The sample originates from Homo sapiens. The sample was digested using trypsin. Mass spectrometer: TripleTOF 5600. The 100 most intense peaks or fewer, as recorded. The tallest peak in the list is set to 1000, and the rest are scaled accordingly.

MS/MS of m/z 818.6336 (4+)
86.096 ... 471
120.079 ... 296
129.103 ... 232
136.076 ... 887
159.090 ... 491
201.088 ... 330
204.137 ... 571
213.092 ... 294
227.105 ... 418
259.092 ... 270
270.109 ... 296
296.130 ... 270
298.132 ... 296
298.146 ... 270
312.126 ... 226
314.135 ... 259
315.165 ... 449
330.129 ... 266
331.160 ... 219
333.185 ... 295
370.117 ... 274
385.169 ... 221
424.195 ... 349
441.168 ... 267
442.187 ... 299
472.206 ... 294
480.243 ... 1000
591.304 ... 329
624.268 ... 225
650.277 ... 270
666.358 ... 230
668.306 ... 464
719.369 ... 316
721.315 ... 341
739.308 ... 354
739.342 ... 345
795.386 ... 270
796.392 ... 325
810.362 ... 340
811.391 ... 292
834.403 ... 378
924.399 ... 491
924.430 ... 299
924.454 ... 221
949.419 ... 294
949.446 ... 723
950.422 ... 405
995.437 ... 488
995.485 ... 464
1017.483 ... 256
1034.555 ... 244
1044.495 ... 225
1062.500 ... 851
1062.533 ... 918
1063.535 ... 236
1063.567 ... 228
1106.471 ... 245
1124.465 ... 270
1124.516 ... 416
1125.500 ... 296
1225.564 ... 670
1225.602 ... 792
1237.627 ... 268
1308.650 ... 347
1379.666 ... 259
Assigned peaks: 204.14: y2+ +GK; 480.24: y4+ +FE; 924.40: y7+ +EEW; 995.44: y8+ +A; 1124.47: y9+ +E; 331.16: b3+ +KSD; 591.30: b5+ +LF; 719.37: b6+ +Q; 834.40: b7+ +D; 949.42: b8+ +D; 1062.50: b9+ +L; 1225.56: b10+ +Y; 315.17: y3-H2O+; 1106.47: y9-H2O+; 314.14: b3-NH3+; 1044.50: b9-H2O+; 330.13: int(EAE); 385.17: int(PDTA); 442.19: int(PDTAG); 86.10: imm L/I; 120.08: imm F; 136.08: imm Y; 159.09: imm W
Proposed peptides:
1. KSDLFQDDLYPDTAGPEAALEAEEWFEGK | 90%
Modified residues: none
Elemental formula: C147H211N33O52
Calculated monoisotopic mass: 3270.4881 Da
Precursor error: +5.3 ppm
Share of listed intensity explained: 41%
Cleavages seen: 12 of 28